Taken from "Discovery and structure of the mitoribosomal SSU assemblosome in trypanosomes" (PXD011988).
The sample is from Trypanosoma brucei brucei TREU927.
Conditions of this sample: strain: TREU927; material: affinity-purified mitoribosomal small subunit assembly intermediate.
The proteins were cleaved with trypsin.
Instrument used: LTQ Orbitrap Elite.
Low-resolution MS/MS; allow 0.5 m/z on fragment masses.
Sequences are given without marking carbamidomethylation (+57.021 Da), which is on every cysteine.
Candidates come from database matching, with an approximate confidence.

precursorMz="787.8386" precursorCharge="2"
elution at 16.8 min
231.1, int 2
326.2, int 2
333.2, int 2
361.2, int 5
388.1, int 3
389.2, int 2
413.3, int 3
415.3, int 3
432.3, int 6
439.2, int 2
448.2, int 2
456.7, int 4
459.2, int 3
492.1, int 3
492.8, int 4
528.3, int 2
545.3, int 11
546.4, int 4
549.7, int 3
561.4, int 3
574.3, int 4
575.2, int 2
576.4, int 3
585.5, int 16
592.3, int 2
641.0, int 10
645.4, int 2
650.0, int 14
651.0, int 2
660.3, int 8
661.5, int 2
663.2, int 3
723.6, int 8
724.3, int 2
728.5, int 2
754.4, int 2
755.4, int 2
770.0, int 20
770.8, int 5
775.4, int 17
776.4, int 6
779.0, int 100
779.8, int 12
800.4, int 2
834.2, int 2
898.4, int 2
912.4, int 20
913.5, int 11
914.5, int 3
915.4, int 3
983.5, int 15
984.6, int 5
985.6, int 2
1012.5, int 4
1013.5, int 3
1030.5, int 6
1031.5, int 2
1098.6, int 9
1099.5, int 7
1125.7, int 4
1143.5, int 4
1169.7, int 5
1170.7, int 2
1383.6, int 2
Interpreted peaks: y3 +GER = 361.2; y4 +A = 432.3; y5 +I = 545.3; y6 +D = 660.3; y7 +D = 775.4; y8 +H = 912.4; y8++ = 456.7; y9 +A = 983.5; y10 +D = 1098.6; y11 +A = 1169.7; y11++ = 585.5; y12++ +E = 650.0; y13++ +F = 723.6; b5 = 592.3; b6 +A = 663.2; b7 +H = 800.4; b8 +D = 915.4; b9 +D = 1030.5; b10 +I = 1143.5; y4-NH3 = 415.3; y5-NH3 = 528.3; y11-H2O++ = 576.4; y12-H2O++ = 641.0; b4-H2O = 459.2; b5-H2O = 574.3; b6-H2O = 645.4; b9-H2O = 1012.5; prec-H2O++ = 779.0; y5 isotope = 546.4; y6 isotope = 661.5; y7 isotope = 776.4; y8 isotope = 913.5; y9 isotope = 984.6; b9 isotope = 1031.5; y10 isotope = 1099.5; y11 isotope = 1170.7
Sequence: EFEADAHDDIAGER 0.99
Error: -1.2 ppm
Intensity explained: 77%
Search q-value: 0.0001
Organism: Trypanosoma brucei
Measured neutral mass: 1573.663 Da